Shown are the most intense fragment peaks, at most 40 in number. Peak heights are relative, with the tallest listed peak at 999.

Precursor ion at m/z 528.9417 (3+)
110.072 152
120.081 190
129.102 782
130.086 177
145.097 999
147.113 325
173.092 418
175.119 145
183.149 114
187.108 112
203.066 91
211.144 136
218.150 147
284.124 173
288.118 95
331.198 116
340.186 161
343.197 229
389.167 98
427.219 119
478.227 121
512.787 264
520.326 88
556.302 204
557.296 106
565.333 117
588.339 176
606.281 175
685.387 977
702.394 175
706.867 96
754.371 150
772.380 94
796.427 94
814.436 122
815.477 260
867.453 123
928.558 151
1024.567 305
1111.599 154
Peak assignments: 147.113 is y1; 588.339 is y5; 685.387 is y6; 343.197 is y6++; 814.436 is y7; 1024.567 is y9; 512.787 is y9++; 1111.599 is y10; 556.302 is y10++; 706.867 is y13++; 173.092 is b2; 288.118 is b3; 129.102 is y1-H2O; 130.086 is y1-NH3; 187.108 is y3-NH3++; 796.427 is y7-H2O; 145.097 is a2; 183.149 is int. PL-CO; 203.066 is int. DS; 211.144 is int. PL; 340.186 is int. PLE; 389.167 is int. DSVS; 427.219 is int. SPLE
Proposed peptide: TADSVSPLEPPTKDK
Estimated confidence: confident, 99%
Elemental formula: C68H113N17O26
Theoretical neutral mass: 1583.8043 Da
From protein: Synergin gamma (SYNRG, Q9UMZ2)
Taxon: Homo sapiens
Stretches of unproven order: T1-A2, S4-V5, P7-L8, P11-D14

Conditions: The study's record names Homo sapiens and Mus musculus. The proteins underwent trypsin digestion. These spectra were measured on Q Exactive.